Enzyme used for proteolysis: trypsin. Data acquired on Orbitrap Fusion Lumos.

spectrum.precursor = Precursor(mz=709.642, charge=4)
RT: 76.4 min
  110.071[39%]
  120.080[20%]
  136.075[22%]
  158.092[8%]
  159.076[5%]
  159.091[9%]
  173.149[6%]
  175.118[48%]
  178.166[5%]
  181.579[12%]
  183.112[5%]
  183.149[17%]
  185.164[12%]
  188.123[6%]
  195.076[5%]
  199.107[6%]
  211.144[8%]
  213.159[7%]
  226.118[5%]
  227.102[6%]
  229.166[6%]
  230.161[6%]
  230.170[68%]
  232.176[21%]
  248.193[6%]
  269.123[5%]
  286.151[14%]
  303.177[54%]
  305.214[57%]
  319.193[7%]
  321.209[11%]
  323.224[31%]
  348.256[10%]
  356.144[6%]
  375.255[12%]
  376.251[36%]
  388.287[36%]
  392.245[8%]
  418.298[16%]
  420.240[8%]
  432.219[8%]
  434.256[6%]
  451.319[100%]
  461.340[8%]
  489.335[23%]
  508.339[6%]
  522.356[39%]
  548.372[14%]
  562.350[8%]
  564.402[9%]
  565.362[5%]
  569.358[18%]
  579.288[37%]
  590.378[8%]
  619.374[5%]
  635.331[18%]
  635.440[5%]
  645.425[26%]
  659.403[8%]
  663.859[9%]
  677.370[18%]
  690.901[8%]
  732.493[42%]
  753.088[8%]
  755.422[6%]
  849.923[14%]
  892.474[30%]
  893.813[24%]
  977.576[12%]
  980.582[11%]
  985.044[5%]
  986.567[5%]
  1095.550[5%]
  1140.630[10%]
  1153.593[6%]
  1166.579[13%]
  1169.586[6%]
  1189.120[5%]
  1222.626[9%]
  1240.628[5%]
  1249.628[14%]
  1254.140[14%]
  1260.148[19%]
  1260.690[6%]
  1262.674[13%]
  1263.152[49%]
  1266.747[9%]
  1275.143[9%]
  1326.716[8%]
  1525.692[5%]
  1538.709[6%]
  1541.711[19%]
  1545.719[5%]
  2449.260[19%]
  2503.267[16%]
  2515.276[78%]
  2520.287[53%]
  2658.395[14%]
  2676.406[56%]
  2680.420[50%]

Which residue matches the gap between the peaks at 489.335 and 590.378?
Gap of 101.043 observed, consistent with residue mass 101.048 for threonine (T).

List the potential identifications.
[+304.2071]-AITK[+304.2071]DENEWK[+304.2071]EFEQR (99%)

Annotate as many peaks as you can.
175.118 [y1] | 303.177 [y2] | 432.219 [y3] | 579.288 [y4] | 1140.630 [y6] | 1326.716 [y7] | 663.859 [y7²⁺] | 849.923 [y10²⁺] | 376.251 [b1] | 489.335 [b2] | 590.378 [b3] | 569.358 [b5²⁺] | 1266.747 [b6] | 690.901 [b7²⁺] | 755.422 [b8²⁺] | 753.088 [b11³⁺] | 158.092 [y1-NH3] | 286.151 [y2-NH3] | 348.256 [a1] | 461.340 [a2] | 120.080 [imm. F] | 159.091 [imm. W] | 305.214 [cleaved tag]

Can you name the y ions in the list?
y1, y2, y3, y4, y6, y7 and y10.